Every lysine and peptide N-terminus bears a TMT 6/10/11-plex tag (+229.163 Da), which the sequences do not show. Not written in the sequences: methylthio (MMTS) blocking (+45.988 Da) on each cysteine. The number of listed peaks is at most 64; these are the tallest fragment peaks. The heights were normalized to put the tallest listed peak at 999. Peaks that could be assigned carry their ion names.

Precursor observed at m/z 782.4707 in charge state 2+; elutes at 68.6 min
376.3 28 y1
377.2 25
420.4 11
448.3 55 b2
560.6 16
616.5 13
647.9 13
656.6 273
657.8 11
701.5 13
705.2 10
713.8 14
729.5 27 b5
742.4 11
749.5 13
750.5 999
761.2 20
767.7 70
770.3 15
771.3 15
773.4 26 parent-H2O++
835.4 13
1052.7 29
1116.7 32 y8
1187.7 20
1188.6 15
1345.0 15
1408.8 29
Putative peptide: FAPAIM[+15.9949]QALK
Confidence: probable, 90%
Modifications: oxidation on M6 | Molecular formula: C67[13C]8H124N14[15N]2O17S | Mass error: +0.5 ppm | Bonds covered: 3 of 9

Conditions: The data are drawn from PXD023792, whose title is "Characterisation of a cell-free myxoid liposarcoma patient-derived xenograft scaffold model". Organism: Homo sapiens. The study builds a cell-free 3D model of myxoid liposarcoma by decellularising patient-derived xenograft tumours grown in nude mice. Mass spectrometry characterised the protein composition of the scaffolds (four replicates), which were then repopulated with sarcoma cells with or without FUS::DDIT3 expression and studied by RNA sequencing. Decellularised scaffolds were homogenised, lysed in SDS/TEAB, reduced, alkylated (MMTS) and trypsin-digested by FASP, then TMT-labelled and analysed by LC-MS/MS on an Orbitrap Fusion. Sample conditions: material: decellularised tumour scaffold; clinical group: myxoid liposarcoma. Cleavage enzyme: trypsin. Tandem mass spectra were obtained on Orbitrap Fusion by means of CID fragmentation. Expect fragment mass errors of up to 0.5 m/z.